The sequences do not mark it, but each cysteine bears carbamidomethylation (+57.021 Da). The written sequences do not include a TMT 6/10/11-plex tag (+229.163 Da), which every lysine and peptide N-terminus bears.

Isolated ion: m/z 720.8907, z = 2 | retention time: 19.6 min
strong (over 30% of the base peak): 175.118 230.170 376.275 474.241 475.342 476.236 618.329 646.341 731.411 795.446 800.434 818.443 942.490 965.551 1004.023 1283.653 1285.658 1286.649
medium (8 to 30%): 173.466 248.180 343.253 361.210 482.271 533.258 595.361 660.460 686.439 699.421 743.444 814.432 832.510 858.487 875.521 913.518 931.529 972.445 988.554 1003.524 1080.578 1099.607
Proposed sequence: MDGLPAQPNLR
Certainty: almost certain
Other candidates: n/a
PTMs: only the fixed ones
Theoretical neutral mass: 1439.7758 Da
Mass error: -6.2 ppm
Explained intensity: 36%
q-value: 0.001
From protein: E3 ubiquitin-protein ligase RSP5 (RSP5, G0S9J5)
Position in protein: 7-17
Species: Chaetomium thermophilum
Neutral mass: 1439.767 Da
Assignments:
y1 175.118
intact tag 230.170
b1 361.210
b2 476.236
y4-17 482.271
b3 533.258
b4 646.341
y7 795.446
b6 814.432
b7 942.490
y9 965.551
y10 1080.578

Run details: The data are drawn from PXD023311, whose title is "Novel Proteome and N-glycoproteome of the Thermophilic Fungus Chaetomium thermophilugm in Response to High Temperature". The analysed material came from Thermochaetoides thermophila. Sample details: strain: CGMCC 3.17990; material: mycelium; medium: CCM medium; time: 3 days growth; temperature: 30, 50 and 55 °C mixed in one TMT set; fraction: 9. Enzyme: trypsin. How were the spectra acquired? On Q Exactive Plus, using HCD.